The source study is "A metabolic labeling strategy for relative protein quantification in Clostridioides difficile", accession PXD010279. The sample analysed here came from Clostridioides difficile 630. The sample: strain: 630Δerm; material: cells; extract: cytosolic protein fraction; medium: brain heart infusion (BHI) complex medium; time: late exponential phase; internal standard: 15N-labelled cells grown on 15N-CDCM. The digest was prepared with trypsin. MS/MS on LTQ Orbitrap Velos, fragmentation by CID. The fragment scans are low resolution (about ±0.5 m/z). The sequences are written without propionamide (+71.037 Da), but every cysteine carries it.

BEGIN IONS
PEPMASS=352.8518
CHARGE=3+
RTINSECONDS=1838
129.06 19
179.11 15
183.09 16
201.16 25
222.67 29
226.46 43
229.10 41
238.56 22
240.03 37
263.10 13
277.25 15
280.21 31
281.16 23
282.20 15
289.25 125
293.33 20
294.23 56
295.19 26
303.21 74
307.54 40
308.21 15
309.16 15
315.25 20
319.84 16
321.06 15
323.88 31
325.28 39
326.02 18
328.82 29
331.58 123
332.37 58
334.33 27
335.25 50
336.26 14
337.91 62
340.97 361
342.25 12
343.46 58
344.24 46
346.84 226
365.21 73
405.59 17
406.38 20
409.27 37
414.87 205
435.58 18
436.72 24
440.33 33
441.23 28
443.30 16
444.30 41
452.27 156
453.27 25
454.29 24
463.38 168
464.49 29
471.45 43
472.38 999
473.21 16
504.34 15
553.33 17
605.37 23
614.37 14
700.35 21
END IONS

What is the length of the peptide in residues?
It has 9 residues.

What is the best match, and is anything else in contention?
LDKFTSAM[+15.9949]K (99%)

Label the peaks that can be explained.
- a2, 201.16
- b2, 229.10
- b5(2+), 303.21
- b6(2+), 346.84
- y3, 365.21
- y7(2+), 414.87
- y4, 452.27
- y4 M+1, 453.27
- y8-18(2+), 463.38
- y8(2+), 472.38
- b5, 605.37
- y6, 700.35

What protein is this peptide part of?
Aldehyde-alcohol dehydrogenase (adhE1, Q184F6), residues 385 to 393.

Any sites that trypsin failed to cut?
1, located after K3.

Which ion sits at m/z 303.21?
The peak at m/z 303.21 is assigned to b5(2+), which represents the first 5 residues (LDKFT), charge 2+.